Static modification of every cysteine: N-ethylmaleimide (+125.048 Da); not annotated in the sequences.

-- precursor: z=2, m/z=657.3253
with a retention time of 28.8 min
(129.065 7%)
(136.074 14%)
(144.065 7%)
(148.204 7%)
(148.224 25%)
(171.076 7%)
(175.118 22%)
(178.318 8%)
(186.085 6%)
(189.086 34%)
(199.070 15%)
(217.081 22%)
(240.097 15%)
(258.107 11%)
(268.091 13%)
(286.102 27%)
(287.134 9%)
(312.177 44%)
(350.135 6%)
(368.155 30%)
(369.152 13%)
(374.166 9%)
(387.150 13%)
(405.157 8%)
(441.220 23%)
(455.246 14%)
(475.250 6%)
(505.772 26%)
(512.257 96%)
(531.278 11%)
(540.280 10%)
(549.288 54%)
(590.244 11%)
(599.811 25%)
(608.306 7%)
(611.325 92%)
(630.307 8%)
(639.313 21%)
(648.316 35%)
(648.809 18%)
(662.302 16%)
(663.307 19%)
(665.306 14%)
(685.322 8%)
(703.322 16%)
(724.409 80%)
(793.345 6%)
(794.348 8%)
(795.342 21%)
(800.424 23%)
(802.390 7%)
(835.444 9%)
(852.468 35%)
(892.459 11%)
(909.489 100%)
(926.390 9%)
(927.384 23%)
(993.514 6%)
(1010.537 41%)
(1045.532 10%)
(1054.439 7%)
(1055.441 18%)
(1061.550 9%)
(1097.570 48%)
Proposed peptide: DTSTGQLVAEHR, very high, 99%
PTMs: none | Elemental formula: C53H88N18O21 | Neutral mass: 1312.636 Da | Specificity: one end was not made by the enzyme
Assignments: {"y8": 909.49, "y4": 512.26, "y5": 611.33, "y6": 724.41, "y10++": 549.29, "y10": 1097.57, "y2": 312.18, "y9": 1010.54, "y7": 852.47, "p-H2O++": 648.32, "a2": 189.09, "b3-H2O": 286.10, "y9++": 505.77, "y11++": 599.81, "y3": 441.22, "b2": 217.08, "y1": 175.12, "p-NH3++": 648.81, "b7": 703.32, "b2-H2O": 199.07, "y8++": 455.25, "b4-H2O": 387.15, "y8-NH3": 892.46, "b6": 590.24, "y10-H2O++": 540.28, "internal TGQ": 287.13, "y7-NH3": 835.44, "internal STGQ": 374.17, "b4": 405.16, "b8": 802.39, "internal GQ": 186.09, "y9-NH3": 993.51}

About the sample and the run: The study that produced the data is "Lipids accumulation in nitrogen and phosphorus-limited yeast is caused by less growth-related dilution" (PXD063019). Organisms in this study: Yarrowia lipolytica and Rhodotorula toruloides. Experimental condition: strain: IFO0880; material: cells; method: label-free data-dependent acquisition, Orbitrap Fusion Lumos. enzyme=trypsin. Peptides were fragmented with HCD.